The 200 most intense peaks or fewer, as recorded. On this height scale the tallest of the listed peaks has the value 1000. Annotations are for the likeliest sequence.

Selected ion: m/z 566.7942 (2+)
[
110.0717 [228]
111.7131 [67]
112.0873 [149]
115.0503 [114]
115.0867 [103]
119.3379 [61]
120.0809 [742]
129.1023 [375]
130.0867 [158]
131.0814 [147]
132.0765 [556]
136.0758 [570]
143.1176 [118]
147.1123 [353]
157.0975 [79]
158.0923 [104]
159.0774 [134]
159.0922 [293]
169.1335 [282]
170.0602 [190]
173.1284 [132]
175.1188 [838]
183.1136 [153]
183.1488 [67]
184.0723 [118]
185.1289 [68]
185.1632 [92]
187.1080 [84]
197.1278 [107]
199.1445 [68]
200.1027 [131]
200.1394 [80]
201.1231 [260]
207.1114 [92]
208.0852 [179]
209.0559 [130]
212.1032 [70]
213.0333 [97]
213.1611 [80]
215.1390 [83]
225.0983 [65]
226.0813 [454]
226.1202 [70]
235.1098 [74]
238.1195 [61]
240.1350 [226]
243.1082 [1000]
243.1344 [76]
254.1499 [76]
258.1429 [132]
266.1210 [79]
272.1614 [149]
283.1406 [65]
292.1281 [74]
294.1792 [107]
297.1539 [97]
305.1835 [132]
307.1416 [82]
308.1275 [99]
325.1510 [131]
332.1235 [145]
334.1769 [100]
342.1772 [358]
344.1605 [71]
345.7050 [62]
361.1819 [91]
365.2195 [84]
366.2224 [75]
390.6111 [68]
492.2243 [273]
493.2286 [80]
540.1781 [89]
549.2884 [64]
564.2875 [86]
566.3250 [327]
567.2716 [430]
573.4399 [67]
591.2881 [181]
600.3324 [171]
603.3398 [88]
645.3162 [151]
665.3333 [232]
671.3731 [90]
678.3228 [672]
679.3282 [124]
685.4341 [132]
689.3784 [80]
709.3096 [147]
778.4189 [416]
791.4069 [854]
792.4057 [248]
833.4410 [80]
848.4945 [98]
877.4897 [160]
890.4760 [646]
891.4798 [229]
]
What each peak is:
112.0873  imm R-NH3
158.0923  y1-NH3
175.1188  y1
225.0983  b2-H2O
226.0813  b2-NH3
243.1082  b2
325.1510  b3-NH3
342.1772  b3
361.1819  y3
492.2243  y4
493.2286  y4 isotope
591.2881  y5
678.3228  y6
679.3282  y6 isotope
791.4069  y7
792.4057  y7 isotope
890.4760  y8
891.4798  y8 isotope
Sequence: NQVLSVMADR
Confidence: 99%
Error: +2.8 ppm | Share of listed intensity explained: 36% | Bonds covered: 7 of 9 | Observed mass: 1131.574 Da | Stretches of unproven order: N1-Q2, A8-D9

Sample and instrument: Digestion protease: trypsin. Precursors were fragmented using HCD; instrument: Q Exactive.